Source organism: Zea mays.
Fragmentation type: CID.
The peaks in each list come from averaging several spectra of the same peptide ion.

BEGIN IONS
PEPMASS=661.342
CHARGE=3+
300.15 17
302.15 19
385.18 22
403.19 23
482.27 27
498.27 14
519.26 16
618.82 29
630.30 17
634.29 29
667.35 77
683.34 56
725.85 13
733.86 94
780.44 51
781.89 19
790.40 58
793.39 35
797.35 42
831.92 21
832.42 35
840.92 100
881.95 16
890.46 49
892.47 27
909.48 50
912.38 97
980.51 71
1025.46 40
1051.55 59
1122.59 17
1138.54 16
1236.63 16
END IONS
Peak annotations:
mz,ion
300.15,internal ELG
302.15,b3
385.18,b4-H2O
403.19,b4
482.27,y4
498.27,b5-H2O
618.82,y12++
667.35,y6
683.34,y13++
733.86,y14++
780.44,y7
781.89,y15-NH3++
790.40,y15++
831.92,y16-H2O++
832.42,y16-NH3++
840.92,y16++
881.95,y17-NH3++
890.46,y17++
909.48,y8
980.51,y9
1051.55,y10
1122.59,y11
1236.63,y12
Top hit: AMVTLTENAAAELGQHGIR
Chance of being right: 99%
Molecular formula: C83H140N26O28S
Monoisotopic mass: 1981.0051 Da